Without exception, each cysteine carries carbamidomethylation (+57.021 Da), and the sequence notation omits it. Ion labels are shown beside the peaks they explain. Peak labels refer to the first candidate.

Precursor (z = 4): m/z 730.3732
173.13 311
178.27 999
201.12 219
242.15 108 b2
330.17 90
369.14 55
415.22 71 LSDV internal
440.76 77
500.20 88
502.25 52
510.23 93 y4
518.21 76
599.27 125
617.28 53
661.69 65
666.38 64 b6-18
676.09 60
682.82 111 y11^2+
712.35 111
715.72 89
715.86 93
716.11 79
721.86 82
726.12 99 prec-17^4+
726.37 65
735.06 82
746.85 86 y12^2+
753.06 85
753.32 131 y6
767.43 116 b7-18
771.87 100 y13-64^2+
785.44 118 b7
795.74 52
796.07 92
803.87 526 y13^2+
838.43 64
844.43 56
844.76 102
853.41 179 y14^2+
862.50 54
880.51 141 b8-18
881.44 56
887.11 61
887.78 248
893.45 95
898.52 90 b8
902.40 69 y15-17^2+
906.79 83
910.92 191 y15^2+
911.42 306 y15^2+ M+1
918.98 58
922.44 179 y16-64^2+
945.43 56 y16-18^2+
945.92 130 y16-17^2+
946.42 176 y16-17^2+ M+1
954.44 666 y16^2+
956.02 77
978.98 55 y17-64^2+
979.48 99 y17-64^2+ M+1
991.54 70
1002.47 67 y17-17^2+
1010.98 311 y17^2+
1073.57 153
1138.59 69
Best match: LQTVLETLLSDVNQNQRNVNETM[+15.9949]SR
Match confidence: good
Molecular formula: C119H204N38O45S
Calculated mass: 2917.4563 Da
Mass error: +2.5 ppm
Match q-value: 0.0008
From protein: Structural maintenance of chromosomes protein 3 (SMC3, P47037)
Species: Saccharomyces cerevisiae

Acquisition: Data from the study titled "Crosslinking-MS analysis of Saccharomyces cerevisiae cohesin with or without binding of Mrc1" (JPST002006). The specimen is from Saccharomyces cerevisiae. Experimental condition: material: purified proteins (cohesin, Tof1-Csm3, Chl1); treatment: with Mrc1; extract: size exclusion chromatography crosslink enrichment; fraction: SEC fraction 7. The sample was digested using trypsin. MS used: Orbitrap Fusion Lumos.